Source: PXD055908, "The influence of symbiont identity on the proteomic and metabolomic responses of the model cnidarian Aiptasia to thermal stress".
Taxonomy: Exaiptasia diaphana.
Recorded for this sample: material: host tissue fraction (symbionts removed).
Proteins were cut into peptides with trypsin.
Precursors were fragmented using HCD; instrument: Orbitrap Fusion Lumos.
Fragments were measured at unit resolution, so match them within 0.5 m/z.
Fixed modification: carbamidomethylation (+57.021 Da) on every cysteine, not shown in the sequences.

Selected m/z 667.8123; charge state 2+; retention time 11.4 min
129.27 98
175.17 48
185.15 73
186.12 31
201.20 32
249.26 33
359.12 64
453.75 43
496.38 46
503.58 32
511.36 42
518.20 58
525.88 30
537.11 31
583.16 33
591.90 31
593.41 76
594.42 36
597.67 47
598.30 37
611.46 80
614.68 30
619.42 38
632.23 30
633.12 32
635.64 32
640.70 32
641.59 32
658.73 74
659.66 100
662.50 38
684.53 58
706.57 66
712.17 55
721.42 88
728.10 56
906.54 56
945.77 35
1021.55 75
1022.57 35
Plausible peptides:
1. (ac)-AAEDGKQSTTER (confidence 99%)
Formula: C52H87N17O24
Matched intensity: 37%
Source protein: Serine/threonine-protein phosphatase (A0A913YGW6)
Position in protein: 2-13
Neutral mass: 1333.610 Da
Peak identities:
y1+	175.17
b2+	185.15
y8++	453.75
y9++	511.36
y5+	593.41
y5+ isotope	594.42
y11++	611.46
precursor-H2O++	658.73
y6+	721.42
y8+	906.54
y9+	1021.55
y9+ isotope	1022.57